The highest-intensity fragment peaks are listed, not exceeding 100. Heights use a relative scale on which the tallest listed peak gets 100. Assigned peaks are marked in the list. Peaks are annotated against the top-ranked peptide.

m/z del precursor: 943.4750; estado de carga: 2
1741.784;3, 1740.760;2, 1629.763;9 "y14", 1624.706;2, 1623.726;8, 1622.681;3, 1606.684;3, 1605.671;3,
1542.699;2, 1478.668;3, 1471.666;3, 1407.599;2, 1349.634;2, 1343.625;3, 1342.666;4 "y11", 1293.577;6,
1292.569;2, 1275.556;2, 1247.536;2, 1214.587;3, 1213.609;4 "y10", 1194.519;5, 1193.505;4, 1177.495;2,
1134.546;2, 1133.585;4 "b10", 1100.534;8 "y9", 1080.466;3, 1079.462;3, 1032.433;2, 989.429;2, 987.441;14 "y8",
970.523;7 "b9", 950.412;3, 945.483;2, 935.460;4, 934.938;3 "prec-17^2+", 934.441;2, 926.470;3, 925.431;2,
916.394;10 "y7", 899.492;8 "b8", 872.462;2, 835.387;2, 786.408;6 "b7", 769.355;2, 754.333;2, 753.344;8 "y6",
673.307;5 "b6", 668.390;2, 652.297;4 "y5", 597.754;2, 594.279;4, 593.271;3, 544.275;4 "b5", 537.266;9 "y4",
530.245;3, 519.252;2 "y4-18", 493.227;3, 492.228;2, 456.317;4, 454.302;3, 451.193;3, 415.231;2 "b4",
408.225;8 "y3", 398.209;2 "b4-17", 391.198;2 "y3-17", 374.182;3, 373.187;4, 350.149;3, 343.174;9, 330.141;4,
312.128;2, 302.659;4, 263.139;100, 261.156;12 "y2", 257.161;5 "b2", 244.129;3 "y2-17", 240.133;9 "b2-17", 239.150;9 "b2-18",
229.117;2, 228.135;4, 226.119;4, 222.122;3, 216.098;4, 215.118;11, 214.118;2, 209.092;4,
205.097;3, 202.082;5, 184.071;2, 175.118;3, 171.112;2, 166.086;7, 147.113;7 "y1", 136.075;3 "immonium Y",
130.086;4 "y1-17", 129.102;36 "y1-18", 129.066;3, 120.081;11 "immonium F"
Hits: {"KQSAEELLAYTDEFNK": "90%"}
PTMs: none; Molecular formula: C83H128N20O30; Calculated monoisotopic mass: 1884.9105 Da; Error: +13.2 ppm; Backbone bonds with an ion: 13 of 15; Species: Brachypodium distachyon; Precursor neutral mass: 1884.935 Da; Order not fixed by the main ion series: K1-Q2, S3-A4

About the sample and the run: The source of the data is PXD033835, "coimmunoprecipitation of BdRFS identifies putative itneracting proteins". Species of origin: Brachypodium distachyon. The sample: material: leaf; health: healthy; extract: co-immunoprecipitation eluate, in-gel trypsin digest. The sample was digested using trypsin. Instrument: Q Exactive HF, HCD.